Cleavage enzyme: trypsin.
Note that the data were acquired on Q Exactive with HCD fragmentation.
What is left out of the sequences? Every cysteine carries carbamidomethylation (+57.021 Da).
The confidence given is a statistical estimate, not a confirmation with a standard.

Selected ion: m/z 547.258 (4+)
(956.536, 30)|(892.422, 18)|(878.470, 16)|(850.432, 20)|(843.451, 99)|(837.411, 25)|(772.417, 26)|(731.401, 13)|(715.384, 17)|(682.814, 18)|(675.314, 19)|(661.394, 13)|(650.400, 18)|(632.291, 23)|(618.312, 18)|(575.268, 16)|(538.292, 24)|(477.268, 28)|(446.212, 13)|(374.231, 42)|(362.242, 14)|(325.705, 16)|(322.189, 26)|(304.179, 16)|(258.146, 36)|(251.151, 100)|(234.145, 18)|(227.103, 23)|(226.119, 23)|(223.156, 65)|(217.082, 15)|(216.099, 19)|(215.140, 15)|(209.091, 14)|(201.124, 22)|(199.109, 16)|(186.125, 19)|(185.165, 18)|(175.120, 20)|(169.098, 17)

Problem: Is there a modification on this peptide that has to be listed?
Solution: No modifications to list.

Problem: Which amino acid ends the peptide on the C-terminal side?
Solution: Lysine, symbol K.

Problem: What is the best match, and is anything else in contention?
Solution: {"GKEVTCFTNDEEDAIDKSK": "near certain, 99%"}

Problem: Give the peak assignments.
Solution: 169.098 = b2-NH3, 186.125 = b2, 199.109 = b4-NH3^2+, 234.145 = y2, 258.146 = b5^2+, 362.242 = y3, 477.268 = y4, 575.268 = y10^2+, 632.291 = y11^2+, 661.394 = y6, 675.314 = b6, 682.814 = y12^2+

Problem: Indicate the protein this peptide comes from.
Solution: DJ-1/PfpI domain-containing protein (NEMVEDRAFT_v1g231045, A7SWG9), residues 147 to 165.

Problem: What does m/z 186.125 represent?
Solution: m/z 186.125, ion b2, the first 2 residues (GK), charge 1+.

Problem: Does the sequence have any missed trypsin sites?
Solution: The number of missed sites is 2: after K2 and K17.